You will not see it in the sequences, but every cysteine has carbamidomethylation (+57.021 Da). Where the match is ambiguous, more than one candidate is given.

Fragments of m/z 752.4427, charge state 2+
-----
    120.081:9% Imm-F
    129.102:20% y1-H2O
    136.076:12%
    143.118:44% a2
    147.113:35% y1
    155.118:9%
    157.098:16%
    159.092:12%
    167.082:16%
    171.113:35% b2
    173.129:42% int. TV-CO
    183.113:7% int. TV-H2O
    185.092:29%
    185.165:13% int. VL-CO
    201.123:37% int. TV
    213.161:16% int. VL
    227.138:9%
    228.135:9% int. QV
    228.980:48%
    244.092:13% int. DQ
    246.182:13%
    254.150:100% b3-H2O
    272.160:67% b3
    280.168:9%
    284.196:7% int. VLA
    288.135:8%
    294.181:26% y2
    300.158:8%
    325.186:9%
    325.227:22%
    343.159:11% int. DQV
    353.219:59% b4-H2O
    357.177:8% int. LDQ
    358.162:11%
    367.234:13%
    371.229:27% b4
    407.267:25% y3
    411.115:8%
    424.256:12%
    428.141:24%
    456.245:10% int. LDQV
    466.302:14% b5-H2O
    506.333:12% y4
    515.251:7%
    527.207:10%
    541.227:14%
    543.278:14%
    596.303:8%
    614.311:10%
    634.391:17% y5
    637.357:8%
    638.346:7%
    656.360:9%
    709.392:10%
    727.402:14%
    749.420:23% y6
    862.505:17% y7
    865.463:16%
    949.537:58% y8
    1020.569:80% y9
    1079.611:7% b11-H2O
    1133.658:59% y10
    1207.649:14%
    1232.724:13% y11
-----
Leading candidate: GLTVLASLDQVLFK (99%)
Chemical formula: C70H118N16O20; Theoretical neutral mass: 1502.8708 Da; Error: +0.0 ppm; Share of listed intensity explained: 68%; Precursor neutral mass: 1502.871 Da; Order taken from the database: G1-L2

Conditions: Digested with trypsin. Instrument used: Orbitrap Exploris 480. Fragmentation used: HCD.